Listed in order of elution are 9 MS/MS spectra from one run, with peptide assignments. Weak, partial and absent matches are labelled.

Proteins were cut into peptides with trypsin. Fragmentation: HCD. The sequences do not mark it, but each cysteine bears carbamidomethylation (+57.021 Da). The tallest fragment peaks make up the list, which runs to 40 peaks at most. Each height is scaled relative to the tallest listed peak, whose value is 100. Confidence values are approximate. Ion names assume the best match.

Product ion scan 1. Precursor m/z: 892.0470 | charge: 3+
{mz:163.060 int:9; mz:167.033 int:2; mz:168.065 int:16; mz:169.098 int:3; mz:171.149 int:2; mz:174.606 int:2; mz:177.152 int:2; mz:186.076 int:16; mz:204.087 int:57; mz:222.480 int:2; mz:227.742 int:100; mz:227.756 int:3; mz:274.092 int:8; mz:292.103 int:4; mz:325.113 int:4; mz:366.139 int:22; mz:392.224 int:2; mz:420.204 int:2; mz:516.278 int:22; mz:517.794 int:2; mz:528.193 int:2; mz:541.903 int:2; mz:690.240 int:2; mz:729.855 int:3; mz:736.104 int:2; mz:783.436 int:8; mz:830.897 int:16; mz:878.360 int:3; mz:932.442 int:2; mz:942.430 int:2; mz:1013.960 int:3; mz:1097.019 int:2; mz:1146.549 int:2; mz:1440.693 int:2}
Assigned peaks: nothing assigned
Putative peptide: no peptide assigned

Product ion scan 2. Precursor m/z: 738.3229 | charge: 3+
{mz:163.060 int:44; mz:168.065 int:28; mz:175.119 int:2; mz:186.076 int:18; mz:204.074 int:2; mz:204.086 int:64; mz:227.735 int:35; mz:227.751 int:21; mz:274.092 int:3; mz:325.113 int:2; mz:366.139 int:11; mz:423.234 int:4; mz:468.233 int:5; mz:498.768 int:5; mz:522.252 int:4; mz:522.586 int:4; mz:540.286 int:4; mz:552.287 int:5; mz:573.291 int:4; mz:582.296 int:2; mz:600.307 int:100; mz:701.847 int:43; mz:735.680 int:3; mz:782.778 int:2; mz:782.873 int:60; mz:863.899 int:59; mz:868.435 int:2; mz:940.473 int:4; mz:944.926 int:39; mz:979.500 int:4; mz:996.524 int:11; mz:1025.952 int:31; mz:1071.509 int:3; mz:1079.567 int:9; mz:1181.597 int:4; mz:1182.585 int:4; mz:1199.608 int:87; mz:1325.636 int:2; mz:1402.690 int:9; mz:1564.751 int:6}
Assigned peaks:
175.119 → y1
423.234 → y3
868.435 → y7
168.065 → ox HexNAc-2H2O
186.076 → ox HexNAc-H2O
204.086 → ox HexNAc
366.139 → ox HexHexNAc
468.233 → Y2³⁺
498.768 → Y0²⁺
522.252 → Y3³⁺
600.307 → Y1²⁺
701.847 → Y2²⁺
782.873 → Y3²⁺
863.899 → Y4²⁺
944.926 → Y5²⁺
996.524 → Y0
1199.608 → Y1
1402.690 → Y2
1564.751 → Y3
522.586 → Y3³⁺ iso1
Putative peptide: KMSN(HexNAc2Hex5)ITFR
Estimated probability: 90%
Intensity explained: 75%

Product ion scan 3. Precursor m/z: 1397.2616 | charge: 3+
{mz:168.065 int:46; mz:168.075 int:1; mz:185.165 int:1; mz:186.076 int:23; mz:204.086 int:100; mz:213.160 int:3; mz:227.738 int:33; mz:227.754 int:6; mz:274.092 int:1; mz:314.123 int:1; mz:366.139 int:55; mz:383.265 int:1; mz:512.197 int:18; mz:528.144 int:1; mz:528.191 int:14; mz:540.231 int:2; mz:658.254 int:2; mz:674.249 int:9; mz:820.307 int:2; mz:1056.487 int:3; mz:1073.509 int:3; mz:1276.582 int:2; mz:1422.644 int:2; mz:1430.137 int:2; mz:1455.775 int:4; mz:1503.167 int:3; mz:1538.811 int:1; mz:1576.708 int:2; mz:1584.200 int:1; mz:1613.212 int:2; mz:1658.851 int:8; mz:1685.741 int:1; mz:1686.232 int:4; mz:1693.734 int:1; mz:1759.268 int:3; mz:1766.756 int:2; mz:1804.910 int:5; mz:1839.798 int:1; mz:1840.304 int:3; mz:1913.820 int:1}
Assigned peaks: nothing assigned
Putative peptide: no confident match

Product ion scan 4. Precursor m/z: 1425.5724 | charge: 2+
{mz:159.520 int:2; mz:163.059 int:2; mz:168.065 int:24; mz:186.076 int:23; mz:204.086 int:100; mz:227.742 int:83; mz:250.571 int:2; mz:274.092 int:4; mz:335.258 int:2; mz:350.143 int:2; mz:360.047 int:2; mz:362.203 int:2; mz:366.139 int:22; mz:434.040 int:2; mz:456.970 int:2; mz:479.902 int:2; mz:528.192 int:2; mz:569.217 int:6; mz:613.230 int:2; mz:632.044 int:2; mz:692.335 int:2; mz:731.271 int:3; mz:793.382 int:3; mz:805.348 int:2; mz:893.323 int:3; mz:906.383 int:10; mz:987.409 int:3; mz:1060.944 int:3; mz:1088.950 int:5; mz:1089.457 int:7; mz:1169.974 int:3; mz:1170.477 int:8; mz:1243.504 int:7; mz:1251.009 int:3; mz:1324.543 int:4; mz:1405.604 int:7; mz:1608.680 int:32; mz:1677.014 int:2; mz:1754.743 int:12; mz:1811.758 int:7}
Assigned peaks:
362.203 → y3
692.335 → y6
793.382 → y7
613.230 → b5
168.065 → ox HexNAc-2H2O
186.076 → ox HexNAc-H2O
204.086 → ox HexNAc
366.139 → ox HexHexNAc
528.192 → ox Hex2HexNAc
906.383 → Y2²⁺
987.409 → Y3²⁺
1405.604 → Y0
1608.680 → Y1
1754.743 → Y1+Fuc
1811.758 → Y2
Putative peptide: DYGN(HexNAc4Hex3Fuc1)YTCVATNK
Estimated probability: 90%
Intensity explained: 61%

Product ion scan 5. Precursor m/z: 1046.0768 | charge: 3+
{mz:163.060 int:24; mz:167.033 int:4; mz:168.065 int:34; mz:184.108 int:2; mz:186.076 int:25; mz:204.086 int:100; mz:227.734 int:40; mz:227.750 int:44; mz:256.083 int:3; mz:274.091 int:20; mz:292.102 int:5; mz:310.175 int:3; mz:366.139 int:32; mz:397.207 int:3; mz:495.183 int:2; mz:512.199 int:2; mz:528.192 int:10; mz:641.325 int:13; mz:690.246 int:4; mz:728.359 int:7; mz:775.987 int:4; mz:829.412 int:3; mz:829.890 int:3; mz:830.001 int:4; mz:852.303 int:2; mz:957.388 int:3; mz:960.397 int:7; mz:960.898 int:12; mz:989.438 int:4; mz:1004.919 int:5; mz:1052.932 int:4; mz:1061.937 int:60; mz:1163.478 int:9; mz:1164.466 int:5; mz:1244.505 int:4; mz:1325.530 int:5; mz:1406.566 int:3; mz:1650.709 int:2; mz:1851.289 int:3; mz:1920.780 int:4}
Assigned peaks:
310.175 → y2
397.207 → y3
641.325 → y5
728.359 → y6
829.412 → y7
989.438 → y8
184.108 → a2
168.065 → ox HexNAc-2H2O
186.076 → ox HexNAc-H2O
204.086 → ox HexNAc
366.139 → ox HexHexNAc
528.192 → ox Hex2HexNAc
775.987 → Y2³⁺
830.001 → Y3³⁺
960.397 → Y0²⁺
1061.937 → Y1²⁺
1163.478 → Y2²⁺
1244.505 → Y3²⁺
1325.530 → Y4²⁺
960.898 → Y0²⁺ iso1
Putative peptide: NPCTSEQNCTSPFSYK with an N-glycan of about 1216 Da, composition not settled
Estimated probability: 90%

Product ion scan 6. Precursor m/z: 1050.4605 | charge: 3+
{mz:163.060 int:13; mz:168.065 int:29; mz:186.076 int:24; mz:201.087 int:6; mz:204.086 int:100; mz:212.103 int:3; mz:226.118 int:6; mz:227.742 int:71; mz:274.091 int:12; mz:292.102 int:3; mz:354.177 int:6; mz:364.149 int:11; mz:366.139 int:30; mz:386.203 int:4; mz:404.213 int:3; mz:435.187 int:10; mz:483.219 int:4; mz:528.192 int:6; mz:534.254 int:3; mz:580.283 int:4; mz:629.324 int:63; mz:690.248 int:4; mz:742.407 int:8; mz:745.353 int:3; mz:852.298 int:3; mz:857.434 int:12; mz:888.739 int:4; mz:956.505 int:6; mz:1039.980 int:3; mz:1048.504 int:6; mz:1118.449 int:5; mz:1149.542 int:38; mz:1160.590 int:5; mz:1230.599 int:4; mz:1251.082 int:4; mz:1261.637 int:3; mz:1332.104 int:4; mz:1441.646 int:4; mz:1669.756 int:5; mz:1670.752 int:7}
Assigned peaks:
404.213 → y3
629.324 → y5
742.407 → y6
857.434 → y7
956.505 → y8
1160.590 → y10
1261.637 → y11
201.087 → b2
364.149 → b3
435.187 → b4
534.254 → b5
386.203 → y3-H2O
168.065 → ox HexNAc-2H2O
186.076 → ox HexNAc-H2O
204.086 → ox HexNAc
366.139 → ox HexHexNAc
528.192 → ox Hex2HexNAc
1149.542 → Y1²⁺
1251.082 → Y2²⁺
1332.104 → Y3²⁺
226.118 → PQ internal
354.177 → PQQ internal
483.219 → PQQE internal
Putative peptide: AEYAVANDTGFVDIPQQEK plus an N-glycan near 1054 Da; its composition is open
Estimated probability: 90%

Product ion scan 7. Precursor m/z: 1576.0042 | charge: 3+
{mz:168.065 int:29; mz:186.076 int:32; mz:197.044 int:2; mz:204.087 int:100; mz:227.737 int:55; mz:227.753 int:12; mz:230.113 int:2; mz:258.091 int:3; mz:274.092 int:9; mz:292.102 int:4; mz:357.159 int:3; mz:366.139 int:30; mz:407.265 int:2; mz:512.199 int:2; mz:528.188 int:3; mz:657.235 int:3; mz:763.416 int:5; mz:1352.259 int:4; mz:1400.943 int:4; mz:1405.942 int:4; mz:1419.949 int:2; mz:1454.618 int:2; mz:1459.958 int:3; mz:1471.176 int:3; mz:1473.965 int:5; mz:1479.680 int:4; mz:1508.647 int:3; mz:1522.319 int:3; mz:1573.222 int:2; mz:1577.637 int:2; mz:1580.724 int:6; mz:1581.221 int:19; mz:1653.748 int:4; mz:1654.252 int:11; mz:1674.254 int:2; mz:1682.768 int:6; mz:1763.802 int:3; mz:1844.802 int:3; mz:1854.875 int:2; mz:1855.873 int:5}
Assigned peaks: nothing assigned
Putative peptide: unidentified

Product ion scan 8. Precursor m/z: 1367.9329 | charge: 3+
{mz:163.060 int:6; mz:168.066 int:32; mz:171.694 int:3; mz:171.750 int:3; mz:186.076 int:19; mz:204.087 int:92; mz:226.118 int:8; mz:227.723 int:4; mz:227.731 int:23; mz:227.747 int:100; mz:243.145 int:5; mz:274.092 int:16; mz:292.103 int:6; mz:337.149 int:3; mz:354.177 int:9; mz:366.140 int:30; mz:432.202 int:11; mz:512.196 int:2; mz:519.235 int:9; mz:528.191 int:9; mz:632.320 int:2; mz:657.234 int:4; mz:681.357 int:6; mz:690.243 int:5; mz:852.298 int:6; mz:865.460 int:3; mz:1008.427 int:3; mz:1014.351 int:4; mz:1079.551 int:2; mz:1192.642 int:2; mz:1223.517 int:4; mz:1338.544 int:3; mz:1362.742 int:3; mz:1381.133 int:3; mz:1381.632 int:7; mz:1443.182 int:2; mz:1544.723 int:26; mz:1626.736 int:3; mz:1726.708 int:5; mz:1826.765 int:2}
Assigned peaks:
432.202 → y3
519.235 → y4
632.320 → y5
1008.427 → y8
1223.517 → y10
1338.544 → y11
681.357 → b6
1079.551 → b10
1192.642 → b11
1362.742 → b13
168.066 → ox HexNAc-2H2O
186.076 → ox HexNAc-H2O
204.087 → ox HexNAc
366.140 → ox HexHexNAc
528.191 → ox Hex2HexNAc
1443.182 → Y0²⁺
1544.723 → Y1²⁺
226.118 → PQ internal
354.177 → PQQ internal
Putative peptide: VDIPQQPMGIIAVANDTNSCELSPCR carrying about 1216 Da of N-glycan of unsettled composition
Estimated probability: 90%

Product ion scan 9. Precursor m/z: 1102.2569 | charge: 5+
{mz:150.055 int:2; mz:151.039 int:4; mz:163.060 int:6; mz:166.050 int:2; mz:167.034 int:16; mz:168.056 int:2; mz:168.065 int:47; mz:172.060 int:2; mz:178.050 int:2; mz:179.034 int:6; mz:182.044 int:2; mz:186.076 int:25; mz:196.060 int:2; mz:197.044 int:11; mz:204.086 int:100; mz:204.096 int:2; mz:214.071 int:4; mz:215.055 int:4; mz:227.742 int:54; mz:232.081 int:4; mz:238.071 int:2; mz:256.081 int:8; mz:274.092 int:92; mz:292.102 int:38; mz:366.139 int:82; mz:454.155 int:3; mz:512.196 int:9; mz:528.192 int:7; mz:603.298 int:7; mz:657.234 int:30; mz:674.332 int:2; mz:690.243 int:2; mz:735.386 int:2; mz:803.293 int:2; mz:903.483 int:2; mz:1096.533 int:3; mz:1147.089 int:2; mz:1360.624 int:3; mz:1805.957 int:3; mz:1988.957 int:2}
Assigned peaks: nothing assigned
Putative peptide: no reliable match